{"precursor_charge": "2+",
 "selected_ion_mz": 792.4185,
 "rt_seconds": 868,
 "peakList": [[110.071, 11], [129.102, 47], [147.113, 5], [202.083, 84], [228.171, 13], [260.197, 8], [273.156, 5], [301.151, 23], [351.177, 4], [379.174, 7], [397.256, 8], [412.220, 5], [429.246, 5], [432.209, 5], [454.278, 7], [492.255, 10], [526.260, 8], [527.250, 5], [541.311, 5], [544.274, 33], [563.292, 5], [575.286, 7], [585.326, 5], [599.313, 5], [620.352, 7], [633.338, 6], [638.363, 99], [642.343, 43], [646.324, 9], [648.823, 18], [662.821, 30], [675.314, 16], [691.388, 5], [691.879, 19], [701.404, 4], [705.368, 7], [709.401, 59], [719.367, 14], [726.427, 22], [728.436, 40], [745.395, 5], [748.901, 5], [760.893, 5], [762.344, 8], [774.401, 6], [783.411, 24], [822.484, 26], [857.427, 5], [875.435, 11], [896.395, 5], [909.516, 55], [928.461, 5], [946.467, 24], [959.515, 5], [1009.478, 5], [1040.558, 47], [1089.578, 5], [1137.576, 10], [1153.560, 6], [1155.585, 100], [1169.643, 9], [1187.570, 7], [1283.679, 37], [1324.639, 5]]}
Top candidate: SNVKDMSLAPSGHLK
Estimated confidence: secure
Mods: none; Theoretical neutral mass: 1582.8137 Da; Error: +5.5 ppm; Cleavages seen: 14 of 14; Organism: Methanococcus maripaludis; Measured neutral mass: 1582.822 Da; Stretches of unproven order: none
Fragment ions: 110.071 [immonium H]; 129.102 [y1-H2O]; 147.113 [y1]; 202.083 [b2]; 228.171 [VK internal]; 260.197 [y2]; 273.156 [a3]; 301.151 [b3]; 379.174 [PSGH internal]; 397.256 [y3]; 412.220 [b4-NH3]; 429.246 [b4]; 454.278 [y4]; 492.255 [PSGHL internal]; 526.260 [b5-H2O]; 527.250 [b5-NH3]; 541.311 [y5]; 544.274 [b5]; 620.352 [y6-H2O]; 633.338 [y12-H2O(2+)]; 638.363 [y6]; 642.343 [y12(2+)]; 662.821 [b13(2+)]; 675.314 [b6]; 691.388 [y7-H2O]; 691.879 [y13(2+)]; 709.401 [y7]; 719.367 [b14(2+)]; 748.901 [y14(2+)]; 762.344 [b7]; 783.411 [prec-H2O(2+)]; 822.484 [y8]; 857.427 [b8-H2O]; 875.435 [b8]; 909.516 [y9]; 928.461 [b9-H2O]; 946.467 [b9]; 1040.558 [y10]; 1137.576 [y11-H2O]; 1155.585 [y11]; 1187.570 [b12]; 1283.679 [y12]; 1324.639 [b13]

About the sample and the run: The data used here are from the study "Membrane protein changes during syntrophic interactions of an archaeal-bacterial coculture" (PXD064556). The study covers Nitratidesulfovibrio vulgaris str. Hildenborough and Methanococcus maripaludis S2. Peptides were produced with trypsin as the protease. Instrument: Orbitrap Exploris 480, HCD.